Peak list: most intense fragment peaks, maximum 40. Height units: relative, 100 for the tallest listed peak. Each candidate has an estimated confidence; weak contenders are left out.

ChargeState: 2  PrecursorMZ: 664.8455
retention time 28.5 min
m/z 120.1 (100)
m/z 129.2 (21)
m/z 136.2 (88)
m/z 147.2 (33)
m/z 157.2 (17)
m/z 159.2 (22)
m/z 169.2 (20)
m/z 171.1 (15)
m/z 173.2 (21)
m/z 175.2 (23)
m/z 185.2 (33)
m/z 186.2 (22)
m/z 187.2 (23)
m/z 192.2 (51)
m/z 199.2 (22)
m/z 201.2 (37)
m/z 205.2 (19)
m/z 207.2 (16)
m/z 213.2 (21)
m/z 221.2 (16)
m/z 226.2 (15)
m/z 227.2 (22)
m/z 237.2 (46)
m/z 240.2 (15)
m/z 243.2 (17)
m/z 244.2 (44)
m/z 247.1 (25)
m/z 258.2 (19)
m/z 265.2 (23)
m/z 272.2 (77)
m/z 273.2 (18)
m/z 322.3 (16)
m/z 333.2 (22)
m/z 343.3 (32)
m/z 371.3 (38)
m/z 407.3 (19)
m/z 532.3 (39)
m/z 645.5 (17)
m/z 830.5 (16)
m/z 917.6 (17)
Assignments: 147.2 is y1+ | 333.2 is y3+ | 532.3 is y5+ | 645.5 is y6+ | 830.5 is y8+ | 917.6 is y9+ | 265.2 is b2+ | 129.2 is y1-H2O+ | 247.1 is b2-H2O+ | 237.2 is a2+ | 120.1 is imm F
Assignment: YTFSNAIAQSVK
ID confidence: secure
Mods: none
Formula: C60H93N15O19
Calculated mass: 1327.6772 Da
Share of listed intensity explained: 31%
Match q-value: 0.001
From protein: Glutathione synthetase (LOC412610, A0A7M7MLX9)
Residues: 571-582
Protein's organism: Apis mellifera
Neutral mass: 1327.676 Da

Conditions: Organism(s): Apis mellifera. The digest was prepared with trypsin. The peptide ions were fragmented by HCD; the mass spectrometer was Orbitrap Exploris 240. Fragments were measured at unit resolution, so match them within 0.5 m/z.